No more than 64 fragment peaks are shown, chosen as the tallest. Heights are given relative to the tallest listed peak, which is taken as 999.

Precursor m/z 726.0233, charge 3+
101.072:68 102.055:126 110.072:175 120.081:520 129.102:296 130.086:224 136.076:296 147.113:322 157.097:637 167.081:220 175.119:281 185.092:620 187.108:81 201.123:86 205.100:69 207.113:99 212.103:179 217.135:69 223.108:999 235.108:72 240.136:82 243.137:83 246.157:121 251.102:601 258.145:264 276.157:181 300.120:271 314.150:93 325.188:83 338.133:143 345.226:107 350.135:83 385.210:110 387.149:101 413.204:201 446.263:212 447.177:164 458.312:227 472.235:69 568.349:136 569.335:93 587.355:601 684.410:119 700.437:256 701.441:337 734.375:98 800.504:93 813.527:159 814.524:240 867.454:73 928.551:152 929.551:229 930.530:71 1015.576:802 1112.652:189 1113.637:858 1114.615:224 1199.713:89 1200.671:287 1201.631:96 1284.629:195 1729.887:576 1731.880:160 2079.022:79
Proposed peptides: {"PSFDPNLSELREVMDGLEK": "90%"}
Mods: none
Chemical formula: C94H150N24O33S
Monoisotopic mass: 2175.0518 Da
Error: -1.7 ppm
Cleavages seen: 6 of 18
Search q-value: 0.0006
Organism: Rattus norvegicus
Order not fixed by the main ion series: F3-D4, P5-D15, G16-L17
Peak annotations: immonium E = 102.055, immonium F = 120.081, y1-H2O = 129.102, y1-NH3 = 130.086, y1 = 147.113, a2 = 157.097, b2-H2O = 167.081, b2 = 185.092, y2-H2O = 258.145, y2 = 276.157, b3-H2O = 314.150, int. PNL = 325.188, int. SFD = 350.135, y4 = 446.263, y15 = 1729.887, y18 = 2079.022

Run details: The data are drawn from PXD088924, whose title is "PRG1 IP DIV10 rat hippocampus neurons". Sampled organism(s): Rattus norvegicus. Experimental condition: material: primary hippocampal neurons, immunoprecipitate; time: 10 days in vitro. The digesting enzyme was trypsin. What were the spectra measured on? Q Exactive HF-X. Peaks come from MaxQuant's processed lists, in which most multiply charged fragments are given as 1+.